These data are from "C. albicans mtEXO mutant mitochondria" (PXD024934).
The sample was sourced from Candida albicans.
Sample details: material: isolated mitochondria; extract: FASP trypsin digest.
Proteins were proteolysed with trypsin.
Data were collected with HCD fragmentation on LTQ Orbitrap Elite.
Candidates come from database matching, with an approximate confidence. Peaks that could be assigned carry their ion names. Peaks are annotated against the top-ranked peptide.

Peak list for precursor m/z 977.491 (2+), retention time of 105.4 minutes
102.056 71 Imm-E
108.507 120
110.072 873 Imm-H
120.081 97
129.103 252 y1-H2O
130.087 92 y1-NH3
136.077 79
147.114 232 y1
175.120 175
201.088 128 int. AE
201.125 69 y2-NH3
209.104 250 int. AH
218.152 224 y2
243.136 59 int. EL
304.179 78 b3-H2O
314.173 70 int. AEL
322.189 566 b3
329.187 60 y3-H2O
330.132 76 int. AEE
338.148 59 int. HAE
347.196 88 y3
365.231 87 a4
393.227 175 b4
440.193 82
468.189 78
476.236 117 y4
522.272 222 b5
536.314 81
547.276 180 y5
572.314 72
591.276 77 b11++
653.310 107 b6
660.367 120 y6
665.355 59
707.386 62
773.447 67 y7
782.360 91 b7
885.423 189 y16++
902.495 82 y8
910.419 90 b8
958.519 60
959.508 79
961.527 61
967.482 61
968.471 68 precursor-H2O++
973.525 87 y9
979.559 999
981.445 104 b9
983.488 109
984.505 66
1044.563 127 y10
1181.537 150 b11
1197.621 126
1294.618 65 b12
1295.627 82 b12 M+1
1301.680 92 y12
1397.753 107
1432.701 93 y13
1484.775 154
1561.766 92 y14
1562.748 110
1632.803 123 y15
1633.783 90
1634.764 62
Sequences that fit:
- LAHAEMEQAAELLAEEAK 99%
Modifications: none
Explained intensity: 66%
Bonds covered: 16 of 17
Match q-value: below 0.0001
Protein: Mitochondrial thiamine pyrophosphate carrier 1 (CAALFM_C209510CA, Q59YC3)
Residues: 280-297
Neutral mass: 1952.967 Da